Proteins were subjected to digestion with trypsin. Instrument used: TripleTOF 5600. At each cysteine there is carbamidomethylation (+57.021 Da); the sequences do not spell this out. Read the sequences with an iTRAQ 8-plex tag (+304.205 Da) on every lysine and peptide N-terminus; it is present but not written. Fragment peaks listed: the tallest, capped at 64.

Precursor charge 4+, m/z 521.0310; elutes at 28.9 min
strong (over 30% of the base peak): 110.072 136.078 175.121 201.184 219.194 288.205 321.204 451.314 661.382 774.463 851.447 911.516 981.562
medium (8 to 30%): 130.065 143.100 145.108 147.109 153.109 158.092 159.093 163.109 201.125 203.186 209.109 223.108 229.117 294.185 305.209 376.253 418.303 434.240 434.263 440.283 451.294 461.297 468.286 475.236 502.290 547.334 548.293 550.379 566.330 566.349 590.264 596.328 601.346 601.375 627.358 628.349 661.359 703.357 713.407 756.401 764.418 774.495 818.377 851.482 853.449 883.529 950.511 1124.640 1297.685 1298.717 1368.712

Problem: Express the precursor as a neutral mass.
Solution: By the relation M = (m/z − 1.00728) × 4, M is 2080.095 Da.

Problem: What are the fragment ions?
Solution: {"y1": 451.31, "y2": 566.35, "y3": 713.41, "b1": 434.26, "b2": 547.33, "b3": 661.38, "b4": 774.46, "b5": 911.52, "b8": 1297.69, "b9": 1368.71, "a5": 883.53, "immonium H": 110.07, "immonium W": 159.09, "tag ion": 305.21}

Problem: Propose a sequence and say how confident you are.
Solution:
#1 ELNIHAWEAFDK | high, 99%